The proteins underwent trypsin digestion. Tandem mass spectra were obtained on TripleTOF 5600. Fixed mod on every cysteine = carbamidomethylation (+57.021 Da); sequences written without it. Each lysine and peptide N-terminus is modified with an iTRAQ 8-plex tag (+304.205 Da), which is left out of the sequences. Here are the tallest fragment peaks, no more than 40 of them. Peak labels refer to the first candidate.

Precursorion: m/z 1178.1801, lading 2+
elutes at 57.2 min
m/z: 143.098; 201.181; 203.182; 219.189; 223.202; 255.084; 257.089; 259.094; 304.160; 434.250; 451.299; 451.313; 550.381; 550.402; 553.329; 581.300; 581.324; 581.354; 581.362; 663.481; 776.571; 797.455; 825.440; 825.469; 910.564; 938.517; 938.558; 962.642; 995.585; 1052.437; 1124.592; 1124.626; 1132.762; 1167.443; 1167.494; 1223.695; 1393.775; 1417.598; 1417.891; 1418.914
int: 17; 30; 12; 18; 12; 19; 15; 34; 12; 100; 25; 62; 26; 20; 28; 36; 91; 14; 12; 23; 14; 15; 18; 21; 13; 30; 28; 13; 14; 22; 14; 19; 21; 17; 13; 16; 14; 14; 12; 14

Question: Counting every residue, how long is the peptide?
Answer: A total of 16 residues.

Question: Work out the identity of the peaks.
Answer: 434.250 b1, 451.313 y1, 550.381 y2, 553.329 a2, 581.324 b2, 663.481 y3, 825.440 b4, 938.517 b5, 962.642 y6, 1124.592 b7, 1132.762 y8, 1393.775 b10, 1417.891 y11

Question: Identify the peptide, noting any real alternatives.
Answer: EFPFIGEVGLSVIIVK
Reliability: 99%

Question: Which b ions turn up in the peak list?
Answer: b1, b2, b4, b5, b7 and b10.

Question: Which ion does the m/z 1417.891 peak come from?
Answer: You are looking at y11 at m/z 1417.891, which corresponds to the last 11 residues (GEVGLSVIIVK), charge 1+.

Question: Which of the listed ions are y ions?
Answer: y1, y2, y3, y6, y8 and y11.